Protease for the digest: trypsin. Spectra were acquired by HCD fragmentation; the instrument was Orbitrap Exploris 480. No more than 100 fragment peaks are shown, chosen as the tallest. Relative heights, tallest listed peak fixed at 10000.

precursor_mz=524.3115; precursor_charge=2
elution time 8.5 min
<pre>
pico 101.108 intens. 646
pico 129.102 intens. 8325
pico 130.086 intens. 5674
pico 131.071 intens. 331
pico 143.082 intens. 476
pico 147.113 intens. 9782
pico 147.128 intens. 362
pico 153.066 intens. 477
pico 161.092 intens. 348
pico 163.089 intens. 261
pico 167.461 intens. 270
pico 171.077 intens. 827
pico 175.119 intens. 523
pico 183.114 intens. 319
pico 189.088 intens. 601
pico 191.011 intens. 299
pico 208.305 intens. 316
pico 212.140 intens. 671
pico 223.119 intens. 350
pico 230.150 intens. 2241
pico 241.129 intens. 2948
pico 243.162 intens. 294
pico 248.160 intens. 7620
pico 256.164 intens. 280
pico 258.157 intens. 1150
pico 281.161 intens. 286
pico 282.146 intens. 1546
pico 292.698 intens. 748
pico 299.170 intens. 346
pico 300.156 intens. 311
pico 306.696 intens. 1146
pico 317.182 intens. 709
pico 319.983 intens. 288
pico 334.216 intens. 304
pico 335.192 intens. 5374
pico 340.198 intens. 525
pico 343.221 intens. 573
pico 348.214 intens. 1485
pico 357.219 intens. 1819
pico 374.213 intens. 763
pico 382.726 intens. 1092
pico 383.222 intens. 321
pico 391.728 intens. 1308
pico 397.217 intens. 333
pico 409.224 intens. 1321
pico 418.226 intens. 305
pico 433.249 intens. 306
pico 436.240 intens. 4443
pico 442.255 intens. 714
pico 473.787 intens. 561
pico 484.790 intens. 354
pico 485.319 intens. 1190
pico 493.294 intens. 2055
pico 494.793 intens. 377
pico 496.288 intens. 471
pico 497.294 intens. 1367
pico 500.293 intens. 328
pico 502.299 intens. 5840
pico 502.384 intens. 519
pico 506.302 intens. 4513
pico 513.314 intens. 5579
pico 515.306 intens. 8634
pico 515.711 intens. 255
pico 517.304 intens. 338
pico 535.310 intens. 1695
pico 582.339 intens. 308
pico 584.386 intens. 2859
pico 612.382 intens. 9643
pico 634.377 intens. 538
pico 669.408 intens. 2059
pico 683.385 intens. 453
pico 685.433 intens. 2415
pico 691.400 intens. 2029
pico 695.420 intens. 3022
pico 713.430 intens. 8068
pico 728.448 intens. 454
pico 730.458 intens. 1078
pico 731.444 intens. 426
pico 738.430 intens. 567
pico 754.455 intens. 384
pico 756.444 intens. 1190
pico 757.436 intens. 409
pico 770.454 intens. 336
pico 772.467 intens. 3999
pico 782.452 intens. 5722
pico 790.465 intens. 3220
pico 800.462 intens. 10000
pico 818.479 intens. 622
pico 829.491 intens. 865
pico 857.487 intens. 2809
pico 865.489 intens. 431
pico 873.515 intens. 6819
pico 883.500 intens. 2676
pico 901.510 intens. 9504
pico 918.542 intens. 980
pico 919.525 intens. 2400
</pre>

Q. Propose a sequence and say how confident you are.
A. TRVGVVTSTK, confident, 99%

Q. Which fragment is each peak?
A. y1 = 147.113 | y2 = 248.160 | y3 = 335.192 | y4 = 436.240 | y5 = 535.310 | y6 = 634.377 | y7 = 691.400 | y8 = 790.465 | y9(2+) = 473.787 | b2 = 258.157 | b5 = 513.314 | b6 = 612.382 | b6(2+) = 306.696 | b7 = 713.430 | b8 = 800.462 | b9 = 901.510 | y1-H2O = 129.102 | y1-NH3 = 130.086 | y2-H2O = 230.150 | y3-H2O = 317.182 | y4-H2O = 418.226 | b2-NH3 = 241.129 | b3-NH3 = 340.198 | b4-NH3 = 397.217 | b5-NH3 = 496.288 | b7-H2O = 695.420 | b7-H2O(2+) = 348.214 | b8-H2O = 782.452 | b8-H2O(2+) = 391.728 | b9-H2O = 883.500 | b9-H2O(2+) = 442.255 | a5 = 485.319 | a6 = 584.386 | a7 = 685.433 | a8 = 772.467 | a9 = 873.515 | parent-H2O(2+) = 515.306 | internal-TS-CO = 161.092 | internal-TS-H2O = 171.077 | internal-TS = 189.088 | internal-VGV = 256.164 | Imm-K = 101.108

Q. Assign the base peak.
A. The peak at m/z 800.462 is the ion b8, which here means the first 8 residues (TRVGVVTS), charge 1+.